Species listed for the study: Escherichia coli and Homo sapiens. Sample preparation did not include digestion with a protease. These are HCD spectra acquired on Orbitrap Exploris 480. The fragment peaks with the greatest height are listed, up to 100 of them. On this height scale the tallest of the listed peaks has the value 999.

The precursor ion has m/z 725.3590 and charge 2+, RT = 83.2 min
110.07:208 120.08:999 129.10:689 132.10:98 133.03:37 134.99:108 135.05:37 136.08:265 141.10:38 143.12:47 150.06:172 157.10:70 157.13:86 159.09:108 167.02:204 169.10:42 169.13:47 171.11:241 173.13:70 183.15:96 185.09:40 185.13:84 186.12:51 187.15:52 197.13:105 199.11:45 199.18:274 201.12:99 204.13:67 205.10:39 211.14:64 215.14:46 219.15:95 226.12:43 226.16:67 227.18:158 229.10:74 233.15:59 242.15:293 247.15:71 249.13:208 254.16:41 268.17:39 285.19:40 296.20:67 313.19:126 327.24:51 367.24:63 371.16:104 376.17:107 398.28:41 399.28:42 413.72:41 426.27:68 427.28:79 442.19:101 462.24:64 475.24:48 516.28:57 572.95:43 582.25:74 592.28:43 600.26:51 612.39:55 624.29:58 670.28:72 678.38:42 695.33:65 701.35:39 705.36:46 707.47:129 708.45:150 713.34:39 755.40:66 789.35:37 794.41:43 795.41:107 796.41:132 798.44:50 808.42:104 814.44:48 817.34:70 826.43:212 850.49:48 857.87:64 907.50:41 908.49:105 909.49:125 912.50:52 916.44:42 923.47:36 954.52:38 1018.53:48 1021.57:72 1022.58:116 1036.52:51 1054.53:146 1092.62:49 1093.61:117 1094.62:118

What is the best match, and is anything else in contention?
1. IISAPSADAPMFVM [99%]

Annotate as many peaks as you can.
ion	m/z
imm. F	120.08
y1+	150.06
a2+	199.18
b2+	227.18
y2+	249.13
b3-H2O+	296.20
b4-H2O+	367.24
internal PSAD	371.16
internal PMF	376.17
internal PSADA	442.19
internal PMFV	475.24
y5+	624.29
y6+	695.33
b8+	755.40
a9+	798.44
b9-H2O+	808.42
b9+	826.43
b10+	923.47
b11-H2O+	1036.52
b11+	1054.53

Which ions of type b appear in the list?
b2, b8, b9, b10 and b11.

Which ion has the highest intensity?
The ion observed at m/z 120.08 is imm. F. It represents the immonium ion of phenylalanine.

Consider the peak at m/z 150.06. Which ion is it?
The ion at m/z 150.06 is y1+, corresponding to the last residue (M), charge 1+.